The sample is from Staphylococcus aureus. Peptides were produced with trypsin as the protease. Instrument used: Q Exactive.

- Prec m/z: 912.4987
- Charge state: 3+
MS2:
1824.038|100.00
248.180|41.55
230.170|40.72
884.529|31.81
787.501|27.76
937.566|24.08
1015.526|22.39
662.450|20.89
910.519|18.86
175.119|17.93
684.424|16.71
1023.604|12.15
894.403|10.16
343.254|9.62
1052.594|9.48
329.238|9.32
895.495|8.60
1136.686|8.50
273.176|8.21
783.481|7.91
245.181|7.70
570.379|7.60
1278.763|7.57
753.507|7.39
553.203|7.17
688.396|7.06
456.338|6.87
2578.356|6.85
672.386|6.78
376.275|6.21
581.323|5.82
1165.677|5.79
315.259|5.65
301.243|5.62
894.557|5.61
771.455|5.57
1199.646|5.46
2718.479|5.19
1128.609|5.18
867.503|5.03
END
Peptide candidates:
1) (+229.16)-VQQSVEDIAEELIDLYK(+229.16)ER - 99%
Elemental formula: C115[13C]8H201N27[15N]2O40 | Theoretical neutral mass: 2734.4795 Da | Protein: Transcription-repair-coupling factor (mfd, Q99WA0) | Position in protein: 575-593 | Organism: Staphylococcus aureus | Precursor neutral mass: 2734.474 Da | Order taken from the database: Q2-S4, E6-D7, L15-E18
Peak labels: 175.119 (y1) | 937.566 (y5) | 1052.594 (y6) | 1165.677 (y7) | 1278.763 (y8) | 329.238 (b1) | 672.386 (b4) | 771.455 (b5) | 1015.526 (b7) | 1128.609 (b8) | 1199.646 (b9) | 301.243 (a1) | 230.170 (cleaved tag)